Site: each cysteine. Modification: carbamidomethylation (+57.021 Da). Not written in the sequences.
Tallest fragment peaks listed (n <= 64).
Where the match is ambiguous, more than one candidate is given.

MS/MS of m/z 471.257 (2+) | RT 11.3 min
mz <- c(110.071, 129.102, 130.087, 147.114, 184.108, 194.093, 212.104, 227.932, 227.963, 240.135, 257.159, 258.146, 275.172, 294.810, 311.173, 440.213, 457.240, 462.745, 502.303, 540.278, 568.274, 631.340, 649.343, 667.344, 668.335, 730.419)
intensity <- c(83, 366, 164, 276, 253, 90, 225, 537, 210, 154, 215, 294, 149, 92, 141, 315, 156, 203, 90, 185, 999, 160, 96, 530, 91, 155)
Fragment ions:
147.114  y1 +K
275.172  y2 +Q
502.303  y4 +QV
631.340  y5 +E
730.419  y6 +V
212.104  b2 +QT(-h2o)
311.173  b3 +V
440.213  b4 +E
568.274  b5 +Q
667.344  b6 +V
129.102  y1-H2O
130.087  y1-NH3
258.146  y2-NH3
194.093  b2-H2O
649.343  b6-H2O
184.108  a2
540.278  a5
462.745  parent-NH3(2+)
Interpretation: QT(-h2o)VEQVQK
Match probability: 90%
Modified residues: dehydration on T2 | Formula: C40H68N12O14 | Bonds covered: 6 of 7

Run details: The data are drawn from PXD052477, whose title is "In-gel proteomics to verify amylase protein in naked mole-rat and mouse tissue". The study covers Mus musculus and Heterocephalus glaber. The sample: extract: in-gel tryptic digest. The protein sample was treated with trypsin for digestion. Spectra were recorded on Orbitrap Exploris 480 using HCD fragmentation.